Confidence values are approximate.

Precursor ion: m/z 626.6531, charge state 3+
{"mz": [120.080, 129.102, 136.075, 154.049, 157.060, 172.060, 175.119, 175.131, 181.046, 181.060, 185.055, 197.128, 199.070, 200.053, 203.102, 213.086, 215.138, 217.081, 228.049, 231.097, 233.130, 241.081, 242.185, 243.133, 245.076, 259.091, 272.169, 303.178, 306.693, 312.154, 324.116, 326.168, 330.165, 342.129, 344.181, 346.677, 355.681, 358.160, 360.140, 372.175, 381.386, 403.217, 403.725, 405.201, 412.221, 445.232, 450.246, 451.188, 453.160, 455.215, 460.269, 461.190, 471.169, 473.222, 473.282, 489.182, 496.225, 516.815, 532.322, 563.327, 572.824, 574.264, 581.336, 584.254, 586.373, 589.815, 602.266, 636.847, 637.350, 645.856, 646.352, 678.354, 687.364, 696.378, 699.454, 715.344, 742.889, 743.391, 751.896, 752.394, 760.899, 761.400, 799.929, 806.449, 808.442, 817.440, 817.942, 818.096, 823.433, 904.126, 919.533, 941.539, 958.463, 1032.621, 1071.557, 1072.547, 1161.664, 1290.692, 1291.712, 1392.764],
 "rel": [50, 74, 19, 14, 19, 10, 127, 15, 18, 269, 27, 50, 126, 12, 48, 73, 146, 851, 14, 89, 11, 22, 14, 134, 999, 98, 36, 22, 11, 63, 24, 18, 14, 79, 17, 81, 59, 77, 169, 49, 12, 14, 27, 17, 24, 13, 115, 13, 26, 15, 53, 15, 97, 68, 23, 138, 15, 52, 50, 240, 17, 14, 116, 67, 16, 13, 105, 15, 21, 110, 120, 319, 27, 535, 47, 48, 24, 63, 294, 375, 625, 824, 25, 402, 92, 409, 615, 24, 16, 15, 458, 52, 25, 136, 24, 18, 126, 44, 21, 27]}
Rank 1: DEIETEEIIKDIFQR, 99%
Modified residues: none | Calculated monoisotopic mass: 1876.9418 Da | Precursor mass error: -2.3 ppm | Share of listed intensity explained: 83% | Backbone bonds with an ion: 13 of 14 | Precursor neutral mass: 1876.937 Da | Order taken from the database: D1-E2
Fragment matches: 175.119 -> y1; 303.178 -> y2; 450.246 -> y3; 563.327 -> y4; 678.354 -> y5; 806.449 -> y6; 403.725 -> y6^2; 919.533 -> y7; 460.269 -> y7^2; 1032.621 -> y8; 516.815 -> y8^2; 1161.664 -> y9; 581.336 -> y9^2; 1290.692 -> y10; 645.856 -> y10^2; 696.378 -> y11^2; 760.899 -> y12^2; 817.440 -> y13^2; 245.076 -> b2; 358.160 -> b3; 572.824 -> y9-NH3^2; 636.847 -> y10-H2O^2; 637.350 -> y10-NH3^2; 687.364 -> y11-H2O^2; 751.896 -> y12-H2O^2; 752.394 -> y12-NH3^2; 808.442 -> y13-H2O^2; 217.081 -> a2; 330.165 -> a3; 203.102 -> int ET-CO; 213.086 -> int ET-H2O; 215.138 -> int EI-CO; 231.097 -> int ET; 241.081 -> int EE-H2O; 242.185 -> int IK; 243.133 -> int EI; 259.091 -> int EE; 326.168 -> int IET-H2O; 342.129 -> int ETE-H2O; 344.181 -> int IET; 360.140 -> int ETE; 372.175 -> int EIE; 473.222 -> int EIET; 489.182 -> int ETEE; 120.080 -> imm(F); 646.352 -> y10^2 M+1; 761.400 -> y12^2 M+1; 817.942 -> y13^2 M+1

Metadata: The biological source of the sample is Homo sapiens. The technique used to fragment the peptides was HCD.